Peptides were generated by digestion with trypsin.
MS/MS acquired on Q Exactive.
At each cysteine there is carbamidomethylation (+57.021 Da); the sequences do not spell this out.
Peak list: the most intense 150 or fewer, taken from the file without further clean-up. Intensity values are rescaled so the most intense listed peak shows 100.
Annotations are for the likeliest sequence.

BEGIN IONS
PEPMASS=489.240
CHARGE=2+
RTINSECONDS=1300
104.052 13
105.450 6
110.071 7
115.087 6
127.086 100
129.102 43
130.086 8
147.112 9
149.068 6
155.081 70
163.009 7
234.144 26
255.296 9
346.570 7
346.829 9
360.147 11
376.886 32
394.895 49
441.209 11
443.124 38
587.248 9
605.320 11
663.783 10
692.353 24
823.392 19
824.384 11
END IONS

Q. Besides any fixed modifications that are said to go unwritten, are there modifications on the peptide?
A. None.

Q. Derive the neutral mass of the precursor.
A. 976.465 Da, from (m/z − 1.00728) × 2.

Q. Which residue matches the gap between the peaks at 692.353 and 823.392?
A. The residue matching the gap of 131.039 is methionine (M), residue mass 131.040.

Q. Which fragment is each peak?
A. 147.112 y1, 234.144 y2, 605.320 y6, 692.353 y7, 823.392 y8, 155.081 b2, 129.102 y1-H2O, 130.086 y1-NH3, 127.086 a2, 360.147 int(SGNT), 104.052 imm. M

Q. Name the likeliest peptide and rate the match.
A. GPMSGNTVSK 99%

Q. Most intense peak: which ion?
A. For m/z 127.086, the assignment is a2: the first 2 residues (GP), charge 1+, minus CO.

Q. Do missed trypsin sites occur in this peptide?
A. Missed cleavages: none.